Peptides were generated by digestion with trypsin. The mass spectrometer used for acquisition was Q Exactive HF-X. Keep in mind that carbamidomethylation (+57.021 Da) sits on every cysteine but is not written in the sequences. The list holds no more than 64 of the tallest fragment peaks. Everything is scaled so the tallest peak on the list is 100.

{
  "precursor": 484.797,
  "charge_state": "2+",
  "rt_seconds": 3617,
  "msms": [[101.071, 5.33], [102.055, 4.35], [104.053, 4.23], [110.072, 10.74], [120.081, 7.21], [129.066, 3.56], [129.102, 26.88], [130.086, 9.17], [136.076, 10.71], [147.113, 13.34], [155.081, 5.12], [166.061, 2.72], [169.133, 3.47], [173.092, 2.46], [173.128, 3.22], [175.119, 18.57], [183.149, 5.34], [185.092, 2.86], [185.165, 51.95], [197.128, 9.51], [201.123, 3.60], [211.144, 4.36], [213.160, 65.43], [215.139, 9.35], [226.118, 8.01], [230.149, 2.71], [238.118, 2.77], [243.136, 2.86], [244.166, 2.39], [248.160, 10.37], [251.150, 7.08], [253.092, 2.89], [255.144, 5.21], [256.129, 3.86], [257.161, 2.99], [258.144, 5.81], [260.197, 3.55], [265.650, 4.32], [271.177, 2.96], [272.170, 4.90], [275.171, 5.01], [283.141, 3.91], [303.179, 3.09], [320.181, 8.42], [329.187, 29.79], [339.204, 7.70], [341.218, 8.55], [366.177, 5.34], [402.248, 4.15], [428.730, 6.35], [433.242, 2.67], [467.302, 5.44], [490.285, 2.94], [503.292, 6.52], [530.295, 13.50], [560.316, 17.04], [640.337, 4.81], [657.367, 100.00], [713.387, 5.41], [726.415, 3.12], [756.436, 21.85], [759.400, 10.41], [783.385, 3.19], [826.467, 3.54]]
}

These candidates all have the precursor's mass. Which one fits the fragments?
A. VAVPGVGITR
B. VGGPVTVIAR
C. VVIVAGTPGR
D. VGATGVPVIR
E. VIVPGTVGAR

Option E. Series b and y, matched ions: 1 for A, 1 for B, 3 for C, 2 for D and 9 for E.

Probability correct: 0.99
Matched peaks: 101.071: internal GA-CO; 129.066: internal GA; 155.081: internal PG; 169.133: internal VP-CO; 173.128: internal TV-CO; 175.119: y1; 185.165: a2; 197.128: internal VP; 201.123: internal TV; 213.160: b2; 238.118: internal PGT-H2O; 256.129: internal PGT; 258.144: internal GTV; 303.179: y3; 320.181: y7-H2O^2; 329.187: y7^2; 402.248: y4; 503.292: y5; 560.316: y6; 640.337: y7-NH3; 657.367: y7; 756.436: y8